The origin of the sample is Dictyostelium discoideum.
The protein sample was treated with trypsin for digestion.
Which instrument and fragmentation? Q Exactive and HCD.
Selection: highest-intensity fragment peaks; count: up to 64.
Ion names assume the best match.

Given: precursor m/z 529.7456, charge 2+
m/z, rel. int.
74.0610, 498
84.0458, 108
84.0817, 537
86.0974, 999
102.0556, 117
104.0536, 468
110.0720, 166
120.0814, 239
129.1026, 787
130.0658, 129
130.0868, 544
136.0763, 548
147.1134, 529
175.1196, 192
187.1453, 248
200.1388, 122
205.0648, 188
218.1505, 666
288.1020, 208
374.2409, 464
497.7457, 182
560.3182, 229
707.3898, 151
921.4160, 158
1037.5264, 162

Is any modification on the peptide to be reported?
Yes, this peptide carries oxidation on M1 and oxidation on M3.

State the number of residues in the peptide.
A total of 9 residues.

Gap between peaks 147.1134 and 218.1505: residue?
The interval measures 71.0371 and matches alanine (A), residue mass 71.0371.

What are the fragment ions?
147.1134 (y1 +K), 218.1505 (y2 +A), 374.2409 (y4 +GV), 560.3182 (y5 +W), 707.3898 (y6 +F), 205.0648 (b2 +M[Oxidation]G), 129.1026 (y1-H2O), 130.0868 (y1-NH3), 200.1388 (y2-H2O), 288.1020 (b3-CH4SO), 497.7457 (parent-CH4SO^2), 84.0817 (imm K-NH3), 104.0536 (imm M), 120.0814 (imm F)

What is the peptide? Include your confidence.
1. M[Oxidation]GM[Oxidation]FWGVAK (confidence 99%)

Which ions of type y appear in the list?
y1, y2, y4, y5 and y6.